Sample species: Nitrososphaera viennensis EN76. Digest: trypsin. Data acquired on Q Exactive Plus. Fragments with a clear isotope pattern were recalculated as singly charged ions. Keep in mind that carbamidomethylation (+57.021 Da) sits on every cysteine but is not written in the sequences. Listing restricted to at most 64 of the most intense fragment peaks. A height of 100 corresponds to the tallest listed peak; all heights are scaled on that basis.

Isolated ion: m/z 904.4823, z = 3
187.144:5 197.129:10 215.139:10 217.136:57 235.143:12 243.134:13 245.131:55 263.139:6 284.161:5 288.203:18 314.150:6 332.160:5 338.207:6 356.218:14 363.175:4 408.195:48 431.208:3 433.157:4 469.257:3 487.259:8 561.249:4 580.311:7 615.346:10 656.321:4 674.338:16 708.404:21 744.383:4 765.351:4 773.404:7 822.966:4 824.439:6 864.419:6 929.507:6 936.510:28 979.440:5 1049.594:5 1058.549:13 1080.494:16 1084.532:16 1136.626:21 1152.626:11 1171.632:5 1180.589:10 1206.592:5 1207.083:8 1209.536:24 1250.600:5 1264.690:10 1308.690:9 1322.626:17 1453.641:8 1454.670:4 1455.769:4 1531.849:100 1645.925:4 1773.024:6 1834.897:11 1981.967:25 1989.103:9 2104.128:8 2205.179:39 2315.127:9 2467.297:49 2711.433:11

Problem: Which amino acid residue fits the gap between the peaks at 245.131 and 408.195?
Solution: The gap amounts to 163.064; the matching residue is tyrosine (Y) at residue mass 163.063.

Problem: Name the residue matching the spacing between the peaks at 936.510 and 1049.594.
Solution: Observed difference: 113.084. Matching residue: leucine or isoleucine (L/I). Residue mass: 113.084.

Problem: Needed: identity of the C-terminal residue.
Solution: The residue is arginine (R).

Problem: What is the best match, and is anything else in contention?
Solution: MLYVTDSEKLPGLQSILDKYEIR (prob. 0.99)

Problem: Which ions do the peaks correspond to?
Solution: 288.203: y2 | 580.311: y4 | 708.404: y5 | 936.510: y7 | 1049.594: y8 | 1136.626: y9 | 1264.690: y10 | 1531.849: y13 | 822.966: y14 2+ | 1773.024: y15 | 1989.103: y17 | 2104.128: y18 | 2205.179: y19 | 1152.626: y20 2+ | 2467.297: y21 | 245.131: b2 | 408.195: b3 | 1180.589: b10 | 217.136: a2 | 2711.433: p | 215.139: int EI-CO | 235.143: int YV-CO | 243.134: int EI | 263.139: int YV | 433.157: int TDSE

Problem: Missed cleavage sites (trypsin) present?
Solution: 2 altogether: after K9 and K19.

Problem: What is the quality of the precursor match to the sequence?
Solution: The calculated value is m/z 904.4823, and the resulting error is 0.0 ppm.

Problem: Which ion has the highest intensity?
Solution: The signal at m/z 1531.849 is annotated y13: the last 13 residues (PGLQSILDKYEIR), charge 1+.

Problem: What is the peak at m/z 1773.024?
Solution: For m/z 1773.024, the assignment is y15: the last 15 residues (KLPGLQSILDKYEIR), charge 1+.